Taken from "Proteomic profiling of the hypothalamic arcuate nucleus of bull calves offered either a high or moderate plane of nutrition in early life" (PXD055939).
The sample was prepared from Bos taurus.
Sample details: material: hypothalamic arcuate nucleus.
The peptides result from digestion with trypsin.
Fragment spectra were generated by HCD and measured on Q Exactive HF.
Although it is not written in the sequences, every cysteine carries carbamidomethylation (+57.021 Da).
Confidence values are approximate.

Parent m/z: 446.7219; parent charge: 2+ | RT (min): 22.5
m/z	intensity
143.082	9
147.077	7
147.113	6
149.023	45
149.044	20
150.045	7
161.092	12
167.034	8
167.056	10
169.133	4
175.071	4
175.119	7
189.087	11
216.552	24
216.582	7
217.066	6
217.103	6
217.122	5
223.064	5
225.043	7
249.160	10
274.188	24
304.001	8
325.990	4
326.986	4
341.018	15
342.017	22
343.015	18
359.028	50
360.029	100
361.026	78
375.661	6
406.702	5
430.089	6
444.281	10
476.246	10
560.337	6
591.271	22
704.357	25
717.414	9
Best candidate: STLDSDVR 0.99
Monoisotopic mass: 891.4298 Da; Error: -0.6 ppm; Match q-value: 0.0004; Protein match: Retinoic acid induced 14 (RAI14, F1N0H4); Location: 468-475
Marked peaks: 161.092: a_2 | 175.119: y_1 | 189.087: b_2 | 274.188: y_2 | 476.246: y_4 | 591.271: y_5 | 704.357: y_6